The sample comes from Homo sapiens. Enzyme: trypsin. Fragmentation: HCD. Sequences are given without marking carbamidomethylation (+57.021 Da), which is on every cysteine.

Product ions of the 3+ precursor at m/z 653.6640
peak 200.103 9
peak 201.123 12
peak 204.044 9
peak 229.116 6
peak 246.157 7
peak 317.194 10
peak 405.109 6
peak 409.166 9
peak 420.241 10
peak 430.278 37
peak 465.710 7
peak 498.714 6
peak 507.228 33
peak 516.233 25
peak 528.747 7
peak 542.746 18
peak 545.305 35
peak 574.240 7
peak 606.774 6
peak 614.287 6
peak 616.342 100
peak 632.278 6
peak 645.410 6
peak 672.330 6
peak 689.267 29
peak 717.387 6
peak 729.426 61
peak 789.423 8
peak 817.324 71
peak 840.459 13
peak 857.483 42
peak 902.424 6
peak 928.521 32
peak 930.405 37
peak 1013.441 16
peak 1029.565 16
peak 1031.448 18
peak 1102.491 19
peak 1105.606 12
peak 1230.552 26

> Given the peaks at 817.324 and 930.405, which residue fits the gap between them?
The interval measures 113.081 and matches leucine or isoleucine (L/I), residue mass 113.084.

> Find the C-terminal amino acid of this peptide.
Arginine, R.

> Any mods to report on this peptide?
Yes, list carbamylation on the N-terminus.

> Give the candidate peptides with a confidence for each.
(+43.01)-CDRVDQLTAQLADLAAR, 0.99

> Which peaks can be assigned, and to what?
200.10 (int(AQ)), 201.12 (int(DL-CO)), 204.04 (b1), 229.12 (int(DL)), 246.16 (y2), 317.19 (y3), 409.17 (b6 2+), 420.24 (y8-H2O 2+), 430.28 (y4), 465.71 (b7 2+), 507.23 (b8-H2O 2+), 516.23 (b8 2+), 542.75 (b9-H2O 2+), 545.31 (y5), 574.24 (b4), 606.77 (b10-H2O 2+), 616.34 (y6), 689.27 (b5), 729.43 (y7), 817.32 (b6), 840.46 (y8-NH3), 857.48 (y8), 928.52 (y9), 930.41 (b7), 1013.44 (b8-H2O), 1029.57 (y10), 1102.49 (b9), 1230.55 (b10)